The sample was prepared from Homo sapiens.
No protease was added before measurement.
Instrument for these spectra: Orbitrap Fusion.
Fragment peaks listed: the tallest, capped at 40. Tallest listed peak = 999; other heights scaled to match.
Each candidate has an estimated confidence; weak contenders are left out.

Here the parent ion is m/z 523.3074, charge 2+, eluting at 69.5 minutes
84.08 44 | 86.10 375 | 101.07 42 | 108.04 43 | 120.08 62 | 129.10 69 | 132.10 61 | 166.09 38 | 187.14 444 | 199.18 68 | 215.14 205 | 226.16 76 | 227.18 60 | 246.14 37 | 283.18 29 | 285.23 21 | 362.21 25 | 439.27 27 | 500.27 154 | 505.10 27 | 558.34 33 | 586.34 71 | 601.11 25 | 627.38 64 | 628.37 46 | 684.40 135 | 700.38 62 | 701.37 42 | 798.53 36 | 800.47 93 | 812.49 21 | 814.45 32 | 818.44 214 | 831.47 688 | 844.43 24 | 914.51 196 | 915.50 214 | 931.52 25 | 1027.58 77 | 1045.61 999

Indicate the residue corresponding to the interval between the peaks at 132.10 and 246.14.
Delta = 114.04; match: asparagine (N) (residue mass 114.04).

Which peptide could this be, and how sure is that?
1) TLFGPKGVNI (99%)

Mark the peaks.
{"84.08": "imm. K-NH3", "86.10": "imm. L/I", "120.08": "imm. F", "132.10": "y1", "187.14": "a2", "215.14": "b2", "226.16": "PK internal", "246.14": "y2", "283.18": "GPK internal", "362.21": "b3", "627.38": "y6", "684.40": "y7", "800.47": "b8", "814.45": "y8-NH3", "831.47": "y8", "914.51": "b9", "1045.61": "p"}

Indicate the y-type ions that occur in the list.
y1, y2, y6, y7 and y8.

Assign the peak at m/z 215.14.
The ion observed at m/z 215.14 is b2. It represents the first 2 residues (TL), charge 1+.

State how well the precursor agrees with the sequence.
The error is +3.3 ppm, given a calculated m/z of 523.3057.